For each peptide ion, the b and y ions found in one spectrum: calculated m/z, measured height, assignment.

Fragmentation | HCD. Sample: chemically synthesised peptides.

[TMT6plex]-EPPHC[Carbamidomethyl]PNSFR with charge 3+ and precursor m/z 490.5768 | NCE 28
<peaks>
• (620.3151 | 100.0) (y5)
• (345.6923 | 58.3) (b4^2)
• (425.7076 | 55.2) (b5^2)
• (456.2656 | 36.5) (b2)
• (780.3458 | 29.2) (y6)
• (359.2128 | 24.0) (b1)
• (690.3773 | 16.7) (b4)
• (390.6765 | 14.6) (y6^2)
• (556.2587 | 13.5) (y9^2)
• (310.6612 | 9.4) (y5^2)
• (553.3184 | 7.3) (b3)
• (175.1190 | 5.2) (y1)
• (523.2623 | 5.2) (y4)
• (409.2194 | 3.1) (y3)
• (917.4047 | 3.1) (y7)
• (459.2060 | 2.1) (y7^2)
• (531.2554 | 2.1) (b7^2)
• (574.7714 | 2.1) (b8^2)
• (850.4079 | 2.1) (b5)
• (322.1874 | 1.0) (y2)
• (507.7323 | 1.0) (y8^2)
</peaks>

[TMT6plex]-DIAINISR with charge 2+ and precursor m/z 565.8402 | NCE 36
<peaks>
• (756.4453 | 100.0) (b5)
• (529.3184 | 85.0) (b3)
• (175.1190 | 65.0) (y1)
• (786.4832 | 63.0) (y7)
• (345.1971 | 52.0) (b1)
• (642.4024 | 50.0) (b4)
• (673.3992 | 25.0) (y6)
• (458.2812 | 23.0) (b2)
• (869.5294 | 22.0) (b6)
• (956.5614 | 20.0) (b7)
• (489.2780 | 10.0) (y4)
• (602.3621 | 9.0) (y5)
• (262.1510 | 8.0) (y2)
• (375.2350 | 8.0) (y3)
</peaks>

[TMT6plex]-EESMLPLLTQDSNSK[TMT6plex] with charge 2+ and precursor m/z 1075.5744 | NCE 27
<peaks>
• (819.4120 | 100.0) (b5)
• (1331.7368 | 49.0) (y10)
• (664.3827 | 40.0) (y4)
• (706.3279 | 40.0) (b4)
• (1008.5159 | 25.0) (y7)
• (488.2554 | 18.0) (b2)
• (1029.5488 | 14.0) (b7)
• (1142.6328 | 14.0) (b8)
• (359.2128 | 12.0) (b1)
• (376.2757 | 10.0) (y1)
• (575.2874 | 10.0) (b3)
• (1121.6000 | 10.0) (y8)
• (779.4097 | 9.0) (y5)
• (907.4683 | 9.0) (y6)
• (463.3078 | 8.0) (y2)
• (1486.7661 | 8.0) (b11)
• (666.3721 | 6.0) (y10^2)
• (1444.8209 | 6.0) (y11)
• (577.3507 | 4.0) (y3)
• (1243.6805 | 3.0) (b9)
• (1662.8934 | 3.0) (y13)
• (722.9141 | 2.0) (y11^2)
• (916.4647 | 2.0) (b6)
• (1234.6841 | 2.0) (y9)
• (1575.8613 | 2.0) (y12)
• (1371.7391 | 1.0) (b10)
</peaks>

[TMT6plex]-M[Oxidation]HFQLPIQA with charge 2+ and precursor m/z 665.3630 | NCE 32
<peaks>
• (451.7414 | 100.0) (b5^2)
• (395.1994 | 71.0) (b4^2)
• (902.4756 | 55.0) (b5)
• (428.2504 | 38.0) (y4)
• (218.1135 | 33.0) (y2)
• (789.3915 | 30.0) (b4)
• (500.2678 | 28.0) (b6^2)
• (556.8098 | 14.0) (b7^2)
• (661.3329 | 12.0) (b3)
• (514.2645 | 9.0) (b2)
• (1112.6124 | 9.0) (b7)
• (541.3344 | 7.0) (y5)
• (377.2056 | 3.0) (b1)
• (331.1976 | 2.0) (y3)
• (999.5283 | 2.0) (b6)
</peaks>

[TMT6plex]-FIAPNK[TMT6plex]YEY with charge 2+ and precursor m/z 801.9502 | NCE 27
<peaks>
• (1042.5406 | 100.0) (y6)
• (561.3598 | 83.0) (b3)
• (1113.5778 | 75.0) (y7)
• (711.4133 | 73.0) (b8^2)
• (490.3227 | 60.0) (b2)
• (377.2386 | 54.0) (b1)
• (1226.6619 | 47.0) (y8)
• (646.8920 | 22.0) (b7^2)
• (565.3604 | 19.0) (b6^2)
• (831.4450 | 7.0) (y4)
• (772.4555 | 6.0) (b5)
• (945.4879 | 5.0) (y5)
• (521.7740 | 3.0) (y6^2)
</peaks>

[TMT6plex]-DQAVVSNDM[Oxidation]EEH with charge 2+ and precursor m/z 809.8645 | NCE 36
<peaks>
• (156.0768 | 100.0) (y1)
• (643.3613 | 59.0) (b4)
• (742.4297 | 41.0) (b5)
• (544.2928 | 35.0) (b3)
• (345.1971 | 19.0) (b1)
• (1058.5316 | 18.0) (b8)
• (285.1194 | 17.0) (y2)
• (473.2557 | 14.0) (b2)
• (829.4617 | 10.0) (b6)
• (414.1619 | 6.0) (y3)
• (943.5046 | 5.0) (b7)
• (561.1973 | 4.0) (y4)
• (877.2993 | 2.0) (y7)
• (676.2243 | 1.0) (y5)
• (1334.6096 | 1.0) (b10)
• (1463.6521 | 1.0) (b11)
</peaks>

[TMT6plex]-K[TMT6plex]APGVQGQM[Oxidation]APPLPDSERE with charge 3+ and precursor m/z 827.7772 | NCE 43
<peaks>
• (520.2361 | 100.0) (y4)
• (612.8769 | 80.0) (b8^2)
• (587.4281 | 74.0) (b1)
• (548.8476 | 59.0) (b7^2)
• (732.3159 | 59.0) (y6)
• (406.7733 | 55.0) (b4^2)
• (520.3369 | 53.0) (b6^2)
• (658.4652 | 46.0) (b2)
• (1039.5055 | 46.0) (y9)
• (942.4527 | 40.0) (y8)
• (456.3076 | 36.0) (b5^2)
• (304.1616 | 24.0) (y2)
• (329.7362 | 23.0) (b2^2)
• (812.5394 | 19.0) (b4)
• (911.6078 | 17.0) (b5)
• (845.4000 | 13.0) (y7)
• (1110.5426 | 13.0) (y10)
• (294.2177 | 12.0) (b1^2)
• (366.6616 | 9.0) (y6^2)
• (635.2631 | 8.0) (y5)
• (1096.6879 | 8.0) (b7)
• (148.0604 | 7.0) (y1)
• (378.2626 | 7.0) (b3^2)
• (686.3946 | 7.0) (b9^2)
• (433.2041 | 6.0) (y3)
• (1224.7465 | 6.0) (b8)
• (755.5180 | 3.0) (b3)
</peaks>

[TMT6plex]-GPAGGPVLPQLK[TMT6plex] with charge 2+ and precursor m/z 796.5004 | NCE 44
<peaks>
• (714.4711 | 100.0) (y4)
• (765.4457 | 69.0) (b7)
• (376.2757 | 68.0) (y1)
• (569.3245 | 67.0) (b5)
• (287.1917 | 61.0) (b1)
• (489.3598 | 38.0) (y2)
• (878.5297 | 38.0) (b8)
• (512.3030 | 34.0) (b4)
• (455.2816 | 29.0) (b3)
• (827.5552 | 14.0) (y5)
• (666.3773 | 13.0) (b6)
• (384.2444 | 9.0) (b2)
• (617.4184 | 8.0) (y3)
• (1023.6764 | 5.0) (y7)
• (1103.6411 | 5.0) (b10)
• (1137.7194 | 3.0) (y9)
• (1080.6979 | 2.0) (y8)
• (1216.7251 | 2.0) (b11)
• (1305.8092 | 1.0) (y11)
</peaks>

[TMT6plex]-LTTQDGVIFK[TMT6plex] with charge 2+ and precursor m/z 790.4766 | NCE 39
<peaks>
• (523.3442 | 100.0) (y2)
• (343.2543 | 90.0) (b1)
• (376.2757 | 89.0) (y1)
• (788.4351 | 89.0) (b5)
• (792.5181 | 82.0) (y5)
• (636.4282 | 62.0) (y3)
• (444.3019 | 54.0) (b2)
• (944.5250 | 51.0) (b7)
• (845.4566 | 46.0) (b6)
• (1057.6091 | 29.0) (b8)
• (545.3496 | 27.0) (b3)
• (907.5450 | 20.0) (y6)
• (673.4082 | 19.0) (b4)
• (1237.6990 | 18.0) (y9)
• (1136.6512 | 12.0) (y8)
• (735.4966 | 10.0) (y4)
• (1035.6036 | 9.0) (y7)
• (1204.6775 | 7.0) (b9)
</peaks>